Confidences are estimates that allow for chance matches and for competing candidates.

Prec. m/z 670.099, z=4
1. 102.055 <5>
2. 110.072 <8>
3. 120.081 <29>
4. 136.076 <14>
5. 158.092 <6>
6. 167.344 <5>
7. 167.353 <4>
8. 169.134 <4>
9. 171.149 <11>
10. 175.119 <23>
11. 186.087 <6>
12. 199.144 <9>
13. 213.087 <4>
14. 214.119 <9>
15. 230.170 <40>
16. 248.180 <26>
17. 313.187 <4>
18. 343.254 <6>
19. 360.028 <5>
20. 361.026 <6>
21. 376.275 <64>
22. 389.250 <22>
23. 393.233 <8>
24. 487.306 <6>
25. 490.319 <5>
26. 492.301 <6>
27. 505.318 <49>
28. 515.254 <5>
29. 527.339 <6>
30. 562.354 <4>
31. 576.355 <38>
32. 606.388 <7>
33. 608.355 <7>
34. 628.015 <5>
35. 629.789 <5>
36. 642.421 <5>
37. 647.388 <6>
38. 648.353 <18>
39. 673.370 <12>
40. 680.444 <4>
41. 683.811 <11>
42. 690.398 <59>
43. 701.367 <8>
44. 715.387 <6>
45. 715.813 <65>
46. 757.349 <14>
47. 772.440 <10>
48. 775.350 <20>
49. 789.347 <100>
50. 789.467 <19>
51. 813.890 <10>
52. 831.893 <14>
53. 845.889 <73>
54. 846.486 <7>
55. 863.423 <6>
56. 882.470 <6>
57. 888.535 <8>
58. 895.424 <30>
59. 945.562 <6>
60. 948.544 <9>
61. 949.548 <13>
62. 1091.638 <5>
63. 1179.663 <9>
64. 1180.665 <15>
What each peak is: 376.275 y1 +K(tmt) | 505.318 y2 +E | 576.355 y3 +A | 690.398 y4 +N | 789.467 y5 +V | 888.535 y6 +V | 648.353 b4 | 882.470 b6 +PH | 515.254 b7^2+ +M(ox) | 629.789 b9^2+ +DN | 715.813 b11^2+ +GD | 789.347 b12^2+ +F | 845.889 b13^2+ +I | 895.424 b14^2+ +V | 487.306 y2-H2O | 673.370 y4-NH3 | 772.440 y5-NH3 | 158.092 internal-NA-CO | 171.149 internal-VV-CO | 186.087 internal-NA | 199.144 internal-VV | 214.119 internal-VN | 313.187 internal-VVN | 102.055 imm. E | 110.072 imm. H | 120.081 imm. F | 230.170 tag ion
Match: (tmt)-AEFAPHM(ox)DNGDFIVVVNAEK(tmt) (confidence 99%)
Modifications: a TMT 6/10/11-plex tag on the N-terminus, oxidation on M7 and a TMT 6/10/11-plex tag on K20
Elemental formula: C114[13C]8H187N27[15N]2O36S
Monoisotopic mass: 2676.3623 Da
Protein: Large ribosomal subunit protein uL13 (rplM, A0A6P1ZMX9)
Residues: 42-61
Precursor neutral mass: 2676.367 Da
Residues the ladder does not order: A1-A4, P5-H6, D8-N9, G10-D11

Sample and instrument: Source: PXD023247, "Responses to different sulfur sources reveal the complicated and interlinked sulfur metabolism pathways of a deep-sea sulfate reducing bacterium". Sample source (organism): Oceanidesulfovibrio marinus. Sample details: run type: fraction series; strain: CS1; material: cells. Enzymatic digestion was performed using trypsin. For these measurements the instrument was Q Exactive Plus and fragmentation was done by HCD.